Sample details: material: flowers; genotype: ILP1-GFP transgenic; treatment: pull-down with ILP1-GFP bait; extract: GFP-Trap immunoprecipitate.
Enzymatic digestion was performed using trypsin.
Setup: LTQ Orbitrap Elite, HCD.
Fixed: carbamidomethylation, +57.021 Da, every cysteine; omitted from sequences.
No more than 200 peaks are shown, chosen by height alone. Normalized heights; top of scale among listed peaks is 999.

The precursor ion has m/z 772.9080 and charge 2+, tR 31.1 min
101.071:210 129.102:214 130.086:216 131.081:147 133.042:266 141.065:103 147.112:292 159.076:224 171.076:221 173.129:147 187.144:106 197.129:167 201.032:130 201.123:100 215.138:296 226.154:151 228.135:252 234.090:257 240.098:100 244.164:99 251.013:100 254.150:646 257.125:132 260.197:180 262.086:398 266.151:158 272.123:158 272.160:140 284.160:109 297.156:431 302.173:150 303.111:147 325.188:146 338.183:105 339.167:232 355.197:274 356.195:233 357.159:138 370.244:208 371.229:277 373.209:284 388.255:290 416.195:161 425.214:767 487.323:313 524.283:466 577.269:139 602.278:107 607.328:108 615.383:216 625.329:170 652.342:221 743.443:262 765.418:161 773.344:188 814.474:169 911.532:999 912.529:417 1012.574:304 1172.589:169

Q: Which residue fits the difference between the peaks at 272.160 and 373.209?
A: The gap comes to 101.049. The residue that fits is threonine (T), residue mass 101.048.

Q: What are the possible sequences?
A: ASLTCTPAQQVQIK (prob. 99%)

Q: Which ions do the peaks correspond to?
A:
- Q immonium, 101.071
- y1-H2O, 129.102
- y1-NH3, 130.086
- a2, 131.081
- C(cam) immonium, 133.042
- b2-H2O, 141.065
- y1, 147.112
- b2, 159.076
- int. SL-CO, 173.129
- int. LT-CO, 187.144
- int. LT-H2O, 197.129
- int. SL, 201.123
- int. LT, 215.138
- int. QV, 228.135
- int. TC-CO, 234.090
- a3, 244.164
- b3-H2O, 254.150
- int. QQ, 257.125
- y2, 260.197
- int. TC, 262.086
- b3, 272.160
- int. SLT-H2O, 284.160
- int. PAQ, 297.156
- int. SLT, 302.173
- b4-H2O, 355.197
- int. QQV, 356.195
- y3-H2O, 370.244
- y3-NH3, 371.229
- b4, 373.209
- y3, 388.255
- int. PAQQ, 425.214
- y4, 487.323
- int. PAQQV, 524.283
- y5, 615.383
- int. PAQQVQ, 652.342
- y6, 743.443
- y7, 814.474
- y8, 911.532
- y8 isotope, 912.529
- y9, 1012.574
- y10, 1172.589